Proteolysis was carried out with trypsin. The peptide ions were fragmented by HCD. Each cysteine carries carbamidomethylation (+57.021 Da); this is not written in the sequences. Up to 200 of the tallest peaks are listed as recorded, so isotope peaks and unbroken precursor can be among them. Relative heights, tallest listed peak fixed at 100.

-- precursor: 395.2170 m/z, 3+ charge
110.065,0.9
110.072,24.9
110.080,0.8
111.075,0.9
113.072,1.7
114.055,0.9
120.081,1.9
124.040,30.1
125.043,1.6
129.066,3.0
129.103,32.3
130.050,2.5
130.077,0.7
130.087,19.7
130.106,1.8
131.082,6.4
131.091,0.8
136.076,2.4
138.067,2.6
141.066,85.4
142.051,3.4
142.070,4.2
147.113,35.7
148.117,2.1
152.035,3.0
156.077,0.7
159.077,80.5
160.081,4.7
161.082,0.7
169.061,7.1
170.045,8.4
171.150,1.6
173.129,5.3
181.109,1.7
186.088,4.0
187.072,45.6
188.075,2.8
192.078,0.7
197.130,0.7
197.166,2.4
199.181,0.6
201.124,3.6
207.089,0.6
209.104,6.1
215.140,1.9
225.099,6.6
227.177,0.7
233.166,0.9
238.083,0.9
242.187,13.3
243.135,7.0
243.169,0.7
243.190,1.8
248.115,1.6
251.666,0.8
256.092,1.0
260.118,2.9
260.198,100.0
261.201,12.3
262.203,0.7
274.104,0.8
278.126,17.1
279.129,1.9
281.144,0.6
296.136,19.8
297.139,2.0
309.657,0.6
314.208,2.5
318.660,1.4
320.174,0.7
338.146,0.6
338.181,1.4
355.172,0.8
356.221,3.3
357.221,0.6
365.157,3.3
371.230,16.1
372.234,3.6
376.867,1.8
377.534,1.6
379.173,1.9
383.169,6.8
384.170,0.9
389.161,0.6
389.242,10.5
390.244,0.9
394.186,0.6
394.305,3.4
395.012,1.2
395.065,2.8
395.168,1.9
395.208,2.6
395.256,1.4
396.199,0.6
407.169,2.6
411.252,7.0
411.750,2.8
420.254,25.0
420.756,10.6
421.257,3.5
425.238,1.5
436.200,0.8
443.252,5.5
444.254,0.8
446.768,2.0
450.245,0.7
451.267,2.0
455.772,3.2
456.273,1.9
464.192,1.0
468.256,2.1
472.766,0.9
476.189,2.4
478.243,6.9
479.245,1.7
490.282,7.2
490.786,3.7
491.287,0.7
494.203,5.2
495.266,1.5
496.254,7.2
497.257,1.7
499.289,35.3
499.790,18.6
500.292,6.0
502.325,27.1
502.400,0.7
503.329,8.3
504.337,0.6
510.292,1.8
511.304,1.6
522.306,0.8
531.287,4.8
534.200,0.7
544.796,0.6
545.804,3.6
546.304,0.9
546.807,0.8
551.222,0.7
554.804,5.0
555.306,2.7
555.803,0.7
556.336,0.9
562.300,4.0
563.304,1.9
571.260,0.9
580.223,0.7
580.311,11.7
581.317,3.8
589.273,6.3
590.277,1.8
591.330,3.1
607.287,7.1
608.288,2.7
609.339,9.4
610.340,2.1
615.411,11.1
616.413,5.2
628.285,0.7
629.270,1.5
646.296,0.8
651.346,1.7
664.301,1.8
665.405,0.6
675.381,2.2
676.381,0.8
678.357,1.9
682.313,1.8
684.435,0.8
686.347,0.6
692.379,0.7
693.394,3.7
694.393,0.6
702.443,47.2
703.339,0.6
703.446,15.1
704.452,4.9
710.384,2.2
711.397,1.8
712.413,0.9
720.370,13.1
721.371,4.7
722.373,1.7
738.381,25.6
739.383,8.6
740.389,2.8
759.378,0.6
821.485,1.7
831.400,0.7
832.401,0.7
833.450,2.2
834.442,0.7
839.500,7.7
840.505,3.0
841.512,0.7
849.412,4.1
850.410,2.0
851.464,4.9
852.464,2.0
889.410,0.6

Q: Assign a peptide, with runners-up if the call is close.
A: GQ[Deamidated]SAHSLLEIK (0.99)

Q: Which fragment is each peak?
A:
y(2): 260.198
a(2): 159.077
y(6): 702.443
b(2): 187.072
y(1): 147.113
y(9)^2+: 499.289
y(1)-H2O: 129.103
y(4): 502.325
y(7)^2+: 420.254
H immonium: 110.072
internal SAH: 296.136
y(1)-NH3: 130.087
y(9)^2+ 13C: 499.790
internal SAH-H2O: 278.126
y(3)-H2O: 371.230
y(6) 13C: 703.446
y(2)-H2O: 242.187
y(2) 13C: 261.201
y(5): 615.411
y(7)^2+ 13C: 420.756
y(3): 389.242
b(2)-NH3: 170.045
y(4) 13C: 503.329
y(7): 839.500
y(9)-H2O^2+: 490.282
b(2)-H2O: 169.061
internal LE: 243.135
y(7)-H2O^2+: 411.252
internal SAHS: 383.169
internal HS: 225.099
internal AH: 209.104
y(9)^2+ 13C2: 500.292
internal SLLE: 443.252
internal SL-CO: 173.129
y(5) 13C: 616.413
y(10)-H2O^2+: 554.804
y(6) 13C2: 704.452
a(2) 13C: 160.081
y(9)-H2O^2+ 13C: 490.786
y(3)-H2O 13C: 372.234
internal SL: 201.124
y(7)^2+ 13C2: 421.257
internal LLE: 356.221
y(8)^2+: 455.772
y(7) 13C: 840.505
b(2) 13C: 188.075
y(7)-H2O^2+ 13C: 411.750
y(10)-H2O^2+ 13C: 555.306
internal SLL: 314.208
y(1) 13C: 148.117
y(8)-H2O^2+: 446.768
internal SAH 13C: 297.139
internal HSLL: 451.267
internal LE-CO: 215.140
y(8)^2+ 13C: 456.273
internal SAH-H2O 13C: 279.129
b(7): 682.313
b(7)-H2O: 664.301
y(2)-H2O 13C: 243.190
y(7)-H2O: 821.485
internal AH-CO: 181.109
internal HSL: 338.181
b(3)-H2O: 256.092
b(5)-H2O: 464.192
y(3) 13C: 390.244
internal SAHS 13C: 384.170
H immonium 13C: 111.075
internal SLLE 13C: 444.254
y(4)^2+: 251.666
y(6)-H2O: 684.435
y(1)-NH3 13C: 131.091
b(3): 274.104
y(7) 13C2: 841.512
internal HSL-H2O: 320.174
y(9)-H2O^2+ 13C2: 491.287
y(10)-H2O^2+ 13C2: 555.803
b(6)-H2O: 551.222
y(2)-NH3: 243.169
internal LL: 227.177
y(2) 13C2: 262.203
internal HS-H2O: 207.089
y(4) 13C2: 504.337
internal LL-CO: 199.181

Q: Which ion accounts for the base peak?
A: Assignment for m/z 260.198: y(2), i.e. the last 2 residues (IK), charge 1+.

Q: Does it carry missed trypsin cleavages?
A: Zero missed sites.

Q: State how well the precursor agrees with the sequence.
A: The theoretical value, m/z 395.2154, yields a relative error of +4.0 ppm.

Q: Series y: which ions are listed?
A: y1, y2, y3, y4, y5, y6, y7, y8 and y9.